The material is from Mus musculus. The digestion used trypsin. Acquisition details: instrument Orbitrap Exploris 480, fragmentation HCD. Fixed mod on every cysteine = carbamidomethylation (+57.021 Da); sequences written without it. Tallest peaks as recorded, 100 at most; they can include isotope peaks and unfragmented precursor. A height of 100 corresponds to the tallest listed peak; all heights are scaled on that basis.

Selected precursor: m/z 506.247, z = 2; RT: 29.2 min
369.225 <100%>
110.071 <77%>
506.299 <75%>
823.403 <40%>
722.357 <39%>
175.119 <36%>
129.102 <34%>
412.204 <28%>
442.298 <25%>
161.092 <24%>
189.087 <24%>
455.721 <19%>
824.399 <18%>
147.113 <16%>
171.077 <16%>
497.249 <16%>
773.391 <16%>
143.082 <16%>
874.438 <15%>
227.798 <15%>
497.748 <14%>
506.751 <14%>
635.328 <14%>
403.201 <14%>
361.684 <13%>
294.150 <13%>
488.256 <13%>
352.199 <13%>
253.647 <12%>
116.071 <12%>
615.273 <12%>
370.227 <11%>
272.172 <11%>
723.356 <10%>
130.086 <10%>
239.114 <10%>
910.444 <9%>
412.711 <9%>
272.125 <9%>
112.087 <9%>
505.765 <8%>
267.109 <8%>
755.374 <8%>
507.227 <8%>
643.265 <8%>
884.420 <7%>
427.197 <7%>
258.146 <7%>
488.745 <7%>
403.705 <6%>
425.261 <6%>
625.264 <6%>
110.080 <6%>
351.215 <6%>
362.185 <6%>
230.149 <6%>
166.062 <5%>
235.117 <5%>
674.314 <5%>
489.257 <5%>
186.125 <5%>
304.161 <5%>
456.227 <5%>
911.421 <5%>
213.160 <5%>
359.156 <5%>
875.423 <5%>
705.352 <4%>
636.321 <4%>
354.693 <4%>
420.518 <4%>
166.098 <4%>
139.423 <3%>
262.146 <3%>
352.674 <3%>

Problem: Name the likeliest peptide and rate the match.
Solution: TSTSEHPPR (secure, 99%)

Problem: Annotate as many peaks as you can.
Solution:
y1	175.119
y2	272.172
y3	369.225
y4^2+	253.647
y5	635.328
y6	722.357
y6^2+	361.684
y7	823.403
y7^2+	412.204
y8	910.444
y8^2+	455.721
b2	189.087
b6	643.265
y3-H2O	351.215
y3-NH3	352.199
y6-H2O^2+	352.674
y7-H2O^2+	403.201
b2-H2O	171.077
b3-H2O	272.125
b4-H2O	359.156
b6-H2O	625.264
a2	161.092
a6	615.273
parent-H2O^2+	497.249
int. EH-CO	239.114
int. EH	267.109
imm. H	110.071
imm. R-NH3	112.087
y6^2+ 13C	362.185
y3 13C	370.227
y7-H2O^2+ 13C	403.705
parent-H2O^2+ 13C	497.748
y6 13C	723.356

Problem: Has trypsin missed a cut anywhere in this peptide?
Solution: No.